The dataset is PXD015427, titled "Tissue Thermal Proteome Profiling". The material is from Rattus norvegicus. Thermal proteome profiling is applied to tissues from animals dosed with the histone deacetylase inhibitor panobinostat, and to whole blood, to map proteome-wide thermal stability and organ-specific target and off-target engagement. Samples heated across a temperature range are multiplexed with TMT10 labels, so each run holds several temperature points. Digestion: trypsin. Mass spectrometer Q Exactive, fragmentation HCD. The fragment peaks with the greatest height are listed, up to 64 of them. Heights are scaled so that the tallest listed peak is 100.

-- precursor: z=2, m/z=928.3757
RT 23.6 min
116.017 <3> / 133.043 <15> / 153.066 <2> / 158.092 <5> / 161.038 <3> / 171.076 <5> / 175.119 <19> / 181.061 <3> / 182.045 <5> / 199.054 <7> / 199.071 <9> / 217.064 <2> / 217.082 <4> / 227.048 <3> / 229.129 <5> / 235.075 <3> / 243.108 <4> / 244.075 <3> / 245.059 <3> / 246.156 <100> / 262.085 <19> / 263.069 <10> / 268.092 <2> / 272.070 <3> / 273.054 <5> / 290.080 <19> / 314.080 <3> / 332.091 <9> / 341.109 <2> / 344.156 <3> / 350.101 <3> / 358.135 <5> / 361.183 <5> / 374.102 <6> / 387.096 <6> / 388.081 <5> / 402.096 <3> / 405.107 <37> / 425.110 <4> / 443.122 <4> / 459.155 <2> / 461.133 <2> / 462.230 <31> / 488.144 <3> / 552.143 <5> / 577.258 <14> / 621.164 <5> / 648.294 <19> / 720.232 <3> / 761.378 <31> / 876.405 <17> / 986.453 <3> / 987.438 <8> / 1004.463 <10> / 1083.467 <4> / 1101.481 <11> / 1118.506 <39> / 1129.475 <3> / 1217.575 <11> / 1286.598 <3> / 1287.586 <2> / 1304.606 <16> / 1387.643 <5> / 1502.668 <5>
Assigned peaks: 175.119: y1 | 246.156: y2 | 361.183: y3 | 462.230: y4 | 577.258: y5 | 648.294: y6 | 761.378: y7 | 876.405: y8 | 1004.463: y9 | 1118.506: y10 | 1217.575: y11 | 1304.606: y12 | 290.080: b2 | 405.107: b3 | 552.143: b4 | 158.092: y1-NH3 | 229.129: y2-NH3 | 344.156: y3-NH3 | 986.453: y9-H2O | 987.438: y9-NH3 | 1101.481: y10-NH3 | 1286.598: y12-H2O | 1287.586: y12-NH3 | 1387.643: y13-CH4SO | 1502.668: y14-CH4SO | 272.070: b2-H2O | 387.096: b3-H2O | 488.144: b4-CH4SO | 621.164: b5-H2O | 720.232: b6-H2O | 133.043: a1 | 262.085: a2 | 199.071: internal DT-H2O | 217.064: internal M[+15.9949]S-H2O | 217.082: internal DT | 235.075: internal M[+15.9949]S | 243.108: internal NQ | 263.069: internal DM[+15.9949] | 332.091: internal DM[+15.9949]S-H2O | 350.101: internal DM[+15.9949]S | 358.135: internal NQD
Proposed sequence: C[+57.0215]EDM[+15.9949]SVNQDLADTDAR (99%)
Mods: carbamidomethylation on C1 and oxidation on M4
Molecular formula: C70H114N22O33S2
Mass error: +0.5 ppm
Share of listed intensity explained: 86%
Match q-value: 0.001
From protein: Annexin A1 (Anxa1, P07150)